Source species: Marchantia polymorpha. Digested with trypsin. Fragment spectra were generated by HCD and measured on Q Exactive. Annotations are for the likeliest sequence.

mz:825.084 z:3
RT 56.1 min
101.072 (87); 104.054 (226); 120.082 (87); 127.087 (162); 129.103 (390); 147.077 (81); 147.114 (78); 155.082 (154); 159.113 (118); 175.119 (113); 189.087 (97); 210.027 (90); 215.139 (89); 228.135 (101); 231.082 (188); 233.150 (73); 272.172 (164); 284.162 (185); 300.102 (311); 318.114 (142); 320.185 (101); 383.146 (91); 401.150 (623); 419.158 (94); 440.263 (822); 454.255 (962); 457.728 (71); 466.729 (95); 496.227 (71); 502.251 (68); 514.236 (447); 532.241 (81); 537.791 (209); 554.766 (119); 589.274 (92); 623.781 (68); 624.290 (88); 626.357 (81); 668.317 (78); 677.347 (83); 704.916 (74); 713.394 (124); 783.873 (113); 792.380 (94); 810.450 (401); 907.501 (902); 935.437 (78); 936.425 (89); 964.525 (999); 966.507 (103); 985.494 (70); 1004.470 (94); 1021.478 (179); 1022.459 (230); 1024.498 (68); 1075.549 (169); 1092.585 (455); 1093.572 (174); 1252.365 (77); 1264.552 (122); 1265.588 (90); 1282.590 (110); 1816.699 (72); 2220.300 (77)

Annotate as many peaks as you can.
y1 = 175.119, y2 = 272.172, y4 = 440.263, y6 = 626.357, y7 = 713.394, y8 = 810.450, y9 = 907.501, y9^2+ = 454.255, y10 = 964.525, y11 = 1092.585, b11^2+ = 554.766, b13 = 1282.590, b16^2+ = 783.873, y11-NH3 = 1075.549, y11-H2O^2+ = 537.791, b9-H2O^2+ = 466.729, b10-NH3 = 1004.470, b10-H2O^2+ = 502.251, b12-H2O^2+ = 589.274, int GP-CO = 127.087, int GP = 155.082, int VQ = 228.135, int SVP = 284.162, Q immonium = 101.072, F immonium = 120.082

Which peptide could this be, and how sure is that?
KVSFAENSSASSSVQGPPSSVPAPR
How sure: 99%

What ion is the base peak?
The peak at m/z 964.525 is the ion y10, which here means the last 10 residues (GPPSSVPAPR), charge 1+.

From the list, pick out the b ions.
b11, b13 and b16.

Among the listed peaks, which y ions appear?
y1, y2, y4, y6, y7, y8, y9, y10 and y11.